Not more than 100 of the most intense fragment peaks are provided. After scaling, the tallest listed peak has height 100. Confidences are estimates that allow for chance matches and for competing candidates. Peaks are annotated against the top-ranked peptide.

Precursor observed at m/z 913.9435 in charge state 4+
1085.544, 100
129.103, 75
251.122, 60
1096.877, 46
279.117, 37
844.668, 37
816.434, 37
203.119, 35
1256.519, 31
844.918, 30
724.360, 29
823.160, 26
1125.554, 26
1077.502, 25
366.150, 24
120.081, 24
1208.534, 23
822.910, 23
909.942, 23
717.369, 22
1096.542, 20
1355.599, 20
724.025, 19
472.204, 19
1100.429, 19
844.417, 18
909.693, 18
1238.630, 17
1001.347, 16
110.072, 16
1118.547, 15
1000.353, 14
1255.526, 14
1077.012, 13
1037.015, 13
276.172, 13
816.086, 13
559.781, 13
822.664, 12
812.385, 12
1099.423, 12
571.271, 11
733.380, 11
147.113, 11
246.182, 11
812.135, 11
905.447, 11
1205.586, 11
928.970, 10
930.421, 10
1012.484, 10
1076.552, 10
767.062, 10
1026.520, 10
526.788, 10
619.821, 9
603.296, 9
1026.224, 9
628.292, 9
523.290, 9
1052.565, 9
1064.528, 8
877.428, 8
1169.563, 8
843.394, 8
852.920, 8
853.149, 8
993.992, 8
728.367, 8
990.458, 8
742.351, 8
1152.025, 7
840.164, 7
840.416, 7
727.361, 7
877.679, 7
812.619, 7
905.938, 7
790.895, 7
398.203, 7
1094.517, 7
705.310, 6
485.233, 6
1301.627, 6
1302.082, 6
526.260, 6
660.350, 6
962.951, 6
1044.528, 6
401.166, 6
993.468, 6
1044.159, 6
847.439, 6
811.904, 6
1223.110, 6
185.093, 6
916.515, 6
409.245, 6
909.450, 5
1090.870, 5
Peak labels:
147.113: y1 +K
246.182: y2 +V
409.245: y3 +Y
523.290: y4 +N
660.350: y5 +H
717.369: y6 +G
816.434: y7 +V
1052.565: y9 +HV
526.788: y9^2
1238.630: y11 +GE
619.821: y11^2
733.380: y13^2 +NI
790.895: y14^2 +D
847.439: y15^2 +L
928.970: y16^2 +Y
1037.015: y18^2 +SE
1085.544: y19^2 +P
724.025: y19^3
1223.110: y21^2 +FK
1096.542: y29^3
1125.554: y30^3 +S
844.417: y30^4
279.117: b2 +FM
366.150: b3 +S
1208.534: b11
1355.599: b12 +F
742.351: b13^2 +K
1044.159: b28^3
1169.563: b31^3 +NYV
129.103: y1-H2O
1077.012: y19-NH3^2
251.122: a2
909.693: p-NH3^4
185.093: int(SP)
276.172: int(FK)
398.203: int(PDGK)
526.260: int(PDGKQ)
705.310: int(PSEYLD)
110.072: Imm-H
120.081: Imm-F
724.360: y19^3+i
844.668: y30^4+i
844.918: y30^4+2i
909.942: p-NH3^4+i
1096.877: y29^3+i
Top hit: FMSPDGKQTTDFKPSEYLDNIGEHVVGHNYVK (prob. 99%)
Modified residues: none | Chemical formula: C163H242N42O52S | Calculated monoisotopic mass: 3651.7304 Da | Mass error: +4.0 ppm | Intensity explained: 60% | Protein: F420-non-reducing hydrogenase subunit alpha (vhuA, Q6LWL5) | Observed mass: 3651.745 Da | Order not shown by the fragments: F1-M2, P4-D11, S15-E16, N20-I21, G22-E23, H24-V25

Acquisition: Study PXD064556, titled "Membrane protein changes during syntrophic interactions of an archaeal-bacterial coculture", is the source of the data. Organisms in this study: Nitratidesulfovibrio vulgaris str. Hildenborough and Methanococcus maripaludis S2. The sample: treatment: monoculture; material: whole cells; medium: CCMA medium, anaerobic, 37 °C; time: stationary phase. Digestion protease: trypsin. Instrument: Orbitrap Exploris 480, HCD.